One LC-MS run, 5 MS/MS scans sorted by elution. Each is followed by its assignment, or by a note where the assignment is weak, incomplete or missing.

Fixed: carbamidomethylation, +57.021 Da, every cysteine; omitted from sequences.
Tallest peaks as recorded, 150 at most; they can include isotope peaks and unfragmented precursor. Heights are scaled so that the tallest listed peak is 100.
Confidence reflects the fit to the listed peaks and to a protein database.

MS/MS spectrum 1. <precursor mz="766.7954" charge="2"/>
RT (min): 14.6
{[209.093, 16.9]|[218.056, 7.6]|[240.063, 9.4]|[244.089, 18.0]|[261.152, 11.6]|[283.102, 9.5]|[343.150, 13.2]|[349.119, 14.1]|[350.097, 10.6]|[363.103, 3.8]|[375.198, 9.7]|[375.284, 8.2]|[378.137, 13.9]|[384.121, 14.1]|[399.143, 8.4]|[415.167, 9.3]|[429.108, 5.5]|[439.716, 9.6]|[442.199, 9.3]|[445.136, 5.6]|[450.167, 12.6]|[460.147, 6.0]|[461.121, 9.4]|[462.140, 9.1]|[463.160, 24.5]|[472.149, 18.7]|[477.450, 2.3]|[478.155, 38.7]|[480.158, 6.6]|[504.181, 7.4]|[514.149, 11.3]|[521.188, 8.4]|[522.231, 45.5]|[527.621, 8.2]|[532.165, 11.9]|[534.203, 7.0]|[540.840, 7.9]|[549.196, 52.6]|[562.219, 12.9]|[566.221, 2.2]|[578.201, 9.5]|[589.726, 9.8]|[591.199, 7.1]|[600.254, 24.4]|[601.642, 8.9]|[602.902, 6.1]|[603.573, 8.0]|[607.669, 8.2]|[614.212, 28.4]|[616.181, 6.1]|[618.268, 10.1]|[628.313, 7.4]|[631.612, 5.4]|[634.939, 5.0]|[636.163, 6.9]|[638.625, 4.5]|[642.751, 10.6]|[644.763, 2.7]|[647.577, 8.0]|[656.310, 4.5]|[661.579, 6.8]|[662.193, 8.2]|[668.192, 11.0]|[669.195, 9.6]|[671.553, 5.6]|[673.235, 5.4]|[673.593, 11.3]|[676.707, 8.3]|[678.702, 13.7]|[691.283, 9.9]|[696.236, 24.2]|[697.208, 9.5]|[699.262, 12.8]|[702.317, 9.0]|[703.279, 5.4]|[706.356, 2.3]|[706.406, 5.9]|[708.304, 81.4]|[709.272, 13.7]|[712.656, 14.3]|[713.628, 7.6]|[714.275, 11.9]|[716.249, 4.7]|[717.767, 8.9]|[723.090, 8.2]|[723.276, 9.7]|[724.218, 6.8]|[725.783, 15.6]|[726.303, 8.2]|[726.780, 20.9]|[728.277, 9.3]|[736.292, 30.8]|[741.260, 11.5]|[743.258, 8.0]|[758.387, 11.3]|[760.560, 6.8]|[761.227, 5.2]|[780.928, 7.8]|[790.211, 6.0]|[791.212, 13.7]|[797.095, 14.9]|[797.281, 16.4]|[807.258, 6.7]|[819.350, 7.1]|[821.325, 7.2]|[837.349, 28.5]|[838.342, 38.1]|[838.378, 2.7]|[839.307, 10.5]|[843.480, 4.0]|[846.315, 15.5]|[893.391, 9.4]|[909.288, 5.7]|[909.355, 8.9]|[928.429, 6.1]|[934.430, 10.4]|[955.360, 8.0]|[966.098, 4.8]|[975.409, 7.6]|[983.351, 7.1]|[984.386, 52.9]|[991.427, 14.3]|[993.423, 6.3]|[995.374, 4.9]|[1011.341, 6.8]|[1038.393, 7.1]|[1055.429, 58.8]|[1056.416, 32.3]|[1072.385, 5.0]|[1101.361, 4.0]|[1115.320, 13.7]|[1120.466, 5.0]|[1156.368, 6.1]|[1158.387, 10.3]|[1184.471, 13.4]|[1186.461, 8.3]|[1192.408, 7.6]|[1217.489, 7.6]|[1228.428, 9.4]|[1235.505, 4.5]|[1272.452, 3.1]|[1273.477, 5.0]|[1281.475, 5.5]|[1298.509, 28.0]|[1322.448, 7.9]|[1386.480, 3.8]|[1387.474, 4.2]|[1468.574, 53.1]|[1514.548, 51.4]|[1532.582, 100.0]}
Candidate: SM[+15.9949]NEAMEWM[+31.9898]NNK [60%] or SM[+15.9949]NEAM[+31.9898]EWMNNK [15%] or SM[+15.9949]NEAMEW[+31.9898]MNNK [15%]
The doubt is over which residue is modified.
Measured neutral mass: 1531.576 Da
Peak identities for the first candidate: 1532.582 = precursor, 1055.429 = y8, 984.386 = y7, 549.196 = b5, 478.155 = b4, 1298.509 = y10, 349.119 = b3, 1184.471 = y9, 450.167 = a4, 532.165 = b5-NH3, 714.275 = y11-H2O++, 261.152 = y2, 1158.387 = b9, 691.283 = y11-CH4SO++, 375.198 = y3, 723.276 = y11++, 1038.393 = y8-NH3, 460.147 = b4-H2O, 1281.475 = y10-NH3, 1387.474 = b11 isotope, 1386.480 = b11

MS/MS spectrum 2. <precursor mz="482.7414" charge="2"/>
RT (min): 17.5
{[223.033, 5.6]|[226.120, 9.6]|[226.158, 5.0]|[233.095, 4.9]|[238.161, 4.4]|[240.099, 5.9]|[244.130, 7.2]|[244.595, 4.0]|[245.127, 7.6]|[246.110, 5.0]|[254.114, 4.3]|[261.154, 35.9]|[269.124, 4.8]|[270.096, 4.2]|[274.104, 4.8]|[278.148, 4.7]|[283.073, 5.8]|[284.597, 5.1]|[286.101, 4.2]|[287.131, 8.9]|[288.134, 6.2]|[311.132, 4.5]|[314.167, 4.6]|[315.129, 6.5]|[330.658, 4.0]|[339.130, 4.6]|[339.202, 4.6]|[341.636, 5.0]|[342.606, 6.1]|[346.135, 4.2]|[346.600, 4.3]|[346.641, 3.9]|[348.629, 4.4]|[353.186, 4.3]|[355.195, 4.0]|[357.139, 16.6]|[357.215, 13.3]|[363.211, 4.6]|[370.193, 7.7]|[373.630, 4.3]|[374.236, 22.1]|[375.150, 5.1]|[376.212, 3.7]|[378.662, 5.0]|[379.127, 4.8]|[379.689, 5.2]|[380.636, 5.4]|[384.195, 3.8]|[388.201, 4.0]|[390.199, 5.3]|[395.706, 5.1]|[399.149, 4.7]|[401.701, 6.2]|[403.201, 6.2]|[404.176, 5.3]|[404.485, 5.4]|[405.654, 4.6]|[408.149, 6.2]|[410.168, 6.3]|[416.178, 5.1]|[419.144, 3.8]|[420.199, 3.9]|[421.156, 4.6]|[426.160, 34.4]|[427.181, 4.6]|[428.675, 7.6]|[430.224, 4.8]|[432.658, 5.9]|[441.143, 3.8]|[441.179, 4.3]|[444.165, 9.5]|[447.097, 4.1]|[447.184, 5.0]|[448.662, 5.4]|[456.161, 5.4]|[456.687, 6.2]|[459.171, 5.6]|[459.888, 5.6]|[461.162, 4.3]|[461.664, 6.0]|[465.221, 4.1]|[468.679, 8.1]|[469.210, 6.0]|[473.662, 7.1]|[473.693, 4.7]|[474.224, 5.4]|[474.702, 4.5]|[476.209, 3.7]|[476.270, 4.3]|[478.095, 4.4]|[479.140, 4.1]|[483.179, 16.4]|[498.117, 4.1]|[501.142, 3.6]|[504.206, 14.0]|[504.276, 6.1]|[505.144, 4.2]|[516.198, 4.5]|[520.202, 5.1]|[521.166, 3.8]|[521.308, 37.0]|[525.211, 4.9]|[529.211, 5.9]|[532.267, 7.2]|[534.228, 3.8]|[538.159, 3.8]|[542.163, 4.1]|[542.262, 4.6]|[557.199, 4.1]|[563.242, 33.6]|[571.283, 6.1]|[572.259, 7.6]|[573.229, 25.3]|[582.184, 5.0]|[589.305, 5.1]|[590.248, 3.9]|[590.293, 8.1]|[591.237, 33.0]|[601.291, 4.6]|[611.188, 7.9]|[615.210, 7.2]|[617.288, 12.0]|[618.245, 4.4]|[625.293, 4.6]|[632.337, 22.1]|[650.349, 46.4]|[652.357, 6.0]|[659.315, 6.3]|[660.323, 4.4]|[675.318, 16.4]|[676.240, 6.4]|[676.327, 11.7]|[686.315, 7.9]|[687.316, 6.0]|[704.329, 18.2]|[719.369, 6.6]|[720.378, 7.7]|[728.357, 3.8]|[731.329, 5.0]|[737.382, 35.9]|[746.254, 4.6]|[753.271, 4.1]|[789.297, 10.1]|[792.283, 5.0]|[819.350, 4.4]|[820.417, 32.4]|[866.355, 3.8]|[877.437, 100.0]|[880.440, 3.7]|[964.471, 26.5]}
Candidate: SGT[-18.0106]SEFLNK [75%] or SGTS[-18.0106]EFLNK [5%]
The doubt is over which residue is modified.
Measured neutral mass: 963.468 Da
Peak identities for the first candidate: 877.437 = y8, 650.349 = y5, 521.308 = y4, 261.154 = y2, 737.382 = y6, 426.160 = b5-H2O, 563.242 = a6, 591.237 = b6, 820.417 = y7, 964.471 = precursor, 573.229 = b6-H2O, 374.236 = y3, 632.337 = y5-H2O, 704.329 = b7, 357.139 = int(GT[-18.0106]SE), 357.215 = y3-NH3, 676.327 = a7, 444.165 = b5, 686.315 = b7-H2O, 244.130 = y2-NH3, 719.369 = y6-H2O, 315.129 = b4, 401.701 = y7-H2O++, 504.276 = y4-NH3, 687.316 = b7-H2O isotope, 474.224 = precursor-NH3++, 390.199 = int(EFL), 416.178 = a5, 447.184 = int(T[-18.0106]SEF), 430.224 = y8-H2O++

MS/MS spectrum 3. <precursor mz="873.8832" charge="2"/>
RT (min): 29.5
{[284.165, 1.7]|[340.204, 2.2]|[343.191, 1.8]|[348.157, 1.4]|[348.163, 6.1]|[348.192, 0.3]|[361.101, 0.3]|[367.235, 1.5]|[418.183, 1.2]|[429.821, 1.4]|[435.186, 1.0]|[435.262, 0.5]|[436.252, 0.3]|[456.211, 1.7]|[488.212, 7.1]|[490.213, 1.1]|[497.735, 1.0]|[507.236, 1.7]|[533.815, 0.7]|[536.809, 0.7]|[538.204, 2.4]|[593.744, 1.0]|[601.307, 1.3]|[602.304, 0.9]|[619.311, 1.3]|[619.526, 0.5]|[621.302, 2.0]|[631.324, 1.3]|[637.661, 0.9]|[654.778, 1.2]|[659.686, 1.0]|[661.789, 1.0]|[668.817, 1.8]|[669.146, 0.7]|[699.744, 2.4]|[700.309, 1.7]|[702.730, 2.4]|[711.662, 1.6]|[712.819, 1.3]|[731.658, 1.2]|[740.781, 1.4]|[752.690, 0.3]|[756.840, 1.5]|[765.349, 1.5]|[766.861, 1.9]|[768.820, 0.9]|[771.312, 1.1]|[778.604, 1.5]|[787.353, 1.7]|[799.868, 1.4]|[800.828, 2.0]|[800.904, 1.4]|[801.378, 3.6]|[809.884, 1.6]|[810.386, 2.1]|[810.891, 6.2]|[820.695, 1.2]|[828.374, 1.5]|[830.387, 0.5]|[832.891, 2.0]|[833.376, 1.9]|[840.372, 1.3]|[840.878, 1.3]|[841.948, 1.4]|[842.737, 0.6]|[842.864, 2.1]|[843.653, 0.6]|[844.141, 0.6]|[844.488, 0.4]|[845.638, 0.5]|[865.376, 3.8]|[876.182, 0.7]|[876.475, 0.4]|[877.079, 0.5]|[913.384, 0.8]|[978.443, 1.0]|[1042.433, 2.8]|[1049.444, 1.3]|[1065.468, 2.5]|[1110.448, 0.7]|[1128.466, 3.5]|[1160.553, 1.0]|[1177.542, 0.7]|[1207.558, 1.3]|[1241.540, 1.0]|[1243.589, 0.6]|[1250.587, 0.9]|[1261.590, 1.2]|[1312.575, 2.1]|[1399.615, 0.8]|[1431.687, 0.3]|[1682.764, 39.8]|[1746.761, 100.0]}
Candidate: M[+15.9949]SLSALSEM[+31.9898]ARDEMK [25%] or M[+15.9949]SLSALSEMARDEM[+31.9898]K [10%]
The doubt is over which residue is modified.
Measured neutral mass: 1745.752 Da
Peak identities for the first candidate: 1746.761 = precursor, 488.212 = b5-H2O, 865.376 = precursor-NH3++, 1128.466 = y9, 1312.575 = y11, 800.828 = b14++, 700.309 = y12++, 756.840 = y13++, 348.157 = b3, 1207.558 = b11-H2O, 619.311 = b6, 601.307 = b6-H2O, 661.789 = b12-H2O++, 1241.540 = y10, 435.186 = b4, 602.304 = b6-H2O isotope, 1399.615 = y12, 1110.448 = y9-H2O

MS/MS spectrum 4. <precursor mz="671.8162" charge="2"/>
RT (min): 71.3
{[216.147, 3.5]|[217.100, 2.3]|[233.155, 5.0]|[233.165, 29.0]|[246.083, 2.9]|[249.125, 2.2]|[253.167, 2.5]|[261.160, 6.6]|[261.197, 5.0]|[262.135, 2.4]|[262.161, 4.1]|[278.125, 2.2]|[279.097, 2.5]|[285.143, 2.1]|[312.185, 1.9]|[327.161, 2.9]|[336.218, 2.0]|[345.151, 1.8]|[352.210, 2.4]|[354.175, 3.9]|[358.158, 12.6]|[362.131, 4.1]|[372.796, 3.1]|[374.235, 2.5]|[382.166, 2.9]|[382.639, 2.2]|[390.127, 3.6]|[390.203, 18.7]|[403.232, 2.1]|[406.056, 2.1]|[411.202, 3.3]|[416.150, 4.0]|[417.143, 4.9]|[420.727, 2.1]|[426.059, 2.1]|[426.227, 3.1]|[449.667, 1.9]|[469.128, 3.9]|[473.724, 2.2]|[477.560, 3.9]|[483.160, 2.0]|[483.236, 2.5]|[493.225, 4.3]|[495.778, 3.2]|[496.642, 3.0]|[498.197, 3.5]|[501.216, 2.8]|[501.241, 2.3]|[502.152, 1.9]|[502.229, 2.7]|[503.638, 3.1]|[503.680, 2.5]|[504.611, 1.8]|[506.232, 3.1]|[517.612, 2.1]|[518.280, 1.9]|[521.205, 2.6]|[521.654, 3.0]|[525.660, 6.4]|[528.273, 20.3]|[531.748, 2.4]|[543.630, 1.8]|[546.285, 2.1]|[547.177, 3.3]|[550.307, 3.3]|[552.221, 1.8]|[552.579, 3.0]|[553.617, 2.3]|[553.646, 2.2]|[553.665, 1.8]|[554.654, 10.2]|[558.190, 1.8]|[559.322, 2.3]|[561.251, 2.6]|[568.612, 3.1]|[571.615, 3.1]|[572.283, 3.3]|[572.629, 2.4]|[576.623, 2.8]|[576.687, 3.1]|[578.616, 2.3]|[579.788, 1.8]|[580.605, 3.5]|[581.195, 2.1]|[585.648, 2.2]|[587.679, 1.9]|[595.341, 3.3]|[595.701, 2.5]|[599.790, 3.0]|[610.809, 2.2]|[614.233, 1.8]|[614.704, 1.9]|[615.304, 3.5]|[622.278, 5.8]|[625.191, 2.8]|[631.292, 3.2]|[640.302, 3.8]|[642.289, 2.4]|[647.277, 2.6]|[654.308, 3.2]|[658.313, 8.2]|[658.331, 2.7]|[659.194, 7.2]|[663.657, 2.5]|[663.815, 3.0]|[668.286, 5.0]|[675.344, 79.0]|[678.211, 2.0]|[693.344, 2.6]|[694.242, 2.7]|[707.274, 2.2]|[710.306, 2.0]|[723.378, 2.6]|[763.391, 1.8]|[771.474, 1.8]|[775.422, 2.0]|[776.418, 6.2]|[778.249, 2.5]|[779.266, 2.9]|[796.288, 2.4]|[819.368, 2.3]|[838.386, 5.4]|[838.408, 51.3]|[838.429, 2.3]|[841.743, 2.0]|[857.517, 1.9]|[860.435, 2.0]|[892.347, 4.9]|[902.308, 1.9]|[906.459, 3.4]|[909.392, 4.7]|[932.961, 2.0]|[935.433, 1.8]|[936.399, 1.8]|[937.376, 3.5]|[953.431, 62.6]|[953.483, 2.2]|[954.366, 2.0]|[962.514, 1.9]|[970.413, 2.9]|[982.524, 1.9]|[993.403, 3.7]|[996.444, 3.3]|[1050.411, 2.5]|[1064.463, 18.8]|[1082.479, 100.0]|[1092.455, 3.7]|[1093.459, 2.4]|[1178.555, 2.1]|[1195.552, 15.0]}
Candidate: FLEDYFD[-18.0106]GNLK [85%]
Elemental formula: C64H87N13O19 | Monoisotopic mass: 1341.6241 Da | Precursor error: -4.7 ppm | Measured neutral mass: 1341.618 Da | Order taken from the database: D7-G8, N9-K11
Peak identities: 1082.479 = y9, 675.344 = y6, 953.431 = y8, 838.408 = y7, 233.165 = a2, 528.273 = y5, 1064.463 = y9-H2O, 390.203 = b3, 1195.552 = y10, 358.158 = int(LED), 658.313 = y6-NH3, 261.160 = b2, 668.286 = b5, 411.202 = y7-NH3++, 279.097 = int(DY), 374.235 = y3, 936.399 = y8-NH3, 935.433 = y8-H2O

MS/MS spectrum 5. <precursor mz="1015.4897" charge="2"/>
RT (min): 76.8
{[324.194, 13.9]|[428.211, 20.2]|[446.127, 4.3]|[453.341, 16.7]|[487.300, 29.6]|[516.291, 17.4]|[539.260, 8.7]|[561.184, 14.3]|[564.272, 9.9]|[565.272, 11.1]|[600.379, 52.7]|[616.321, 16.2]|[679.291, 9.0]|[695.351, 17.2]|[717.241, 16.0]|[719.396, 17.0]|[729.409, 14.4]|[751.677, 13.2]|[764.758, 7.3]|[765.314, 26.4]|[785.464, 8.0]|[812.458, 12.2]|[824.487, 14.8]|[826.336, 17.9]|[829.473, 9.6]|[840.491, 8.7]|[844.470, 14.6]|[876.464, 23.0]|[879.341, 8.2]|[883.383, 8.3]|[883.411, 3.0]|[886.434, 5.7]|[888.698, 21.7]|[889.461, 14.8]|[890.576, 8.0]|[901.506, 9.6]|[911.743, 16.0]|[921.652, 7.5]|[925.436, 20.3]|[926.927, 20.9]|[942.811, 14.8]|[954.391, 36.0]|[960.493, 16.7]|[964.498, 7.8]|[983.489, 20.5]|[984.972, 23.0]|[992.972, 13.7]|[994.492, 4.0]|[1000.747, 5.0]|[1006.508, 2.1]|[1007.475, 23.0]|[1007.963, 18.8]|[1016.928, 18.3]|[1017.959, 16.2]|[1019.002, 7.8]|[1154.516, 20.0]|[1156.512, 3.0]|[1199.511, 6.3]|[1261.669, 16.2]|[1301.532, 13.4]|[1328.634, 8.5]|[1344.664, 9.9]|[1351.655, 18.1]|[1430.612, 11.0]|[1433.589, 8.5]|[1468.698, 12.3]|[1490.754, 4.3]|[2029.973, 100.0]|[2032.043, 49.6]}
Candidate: none found
Measured neutral mass: 2028.965 Da

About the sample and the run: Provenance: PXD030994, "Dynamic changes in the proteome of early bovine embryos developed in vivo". The sample under study is from Bos taurus. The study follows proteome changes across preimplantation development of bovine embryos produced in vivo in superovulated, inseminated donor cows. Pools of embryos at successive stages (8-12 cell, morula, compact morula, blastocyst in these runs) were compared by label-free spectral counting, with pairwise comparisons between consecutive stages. Enzyme used for proteolysis: trypsin. Spectra from timsTOF Pro.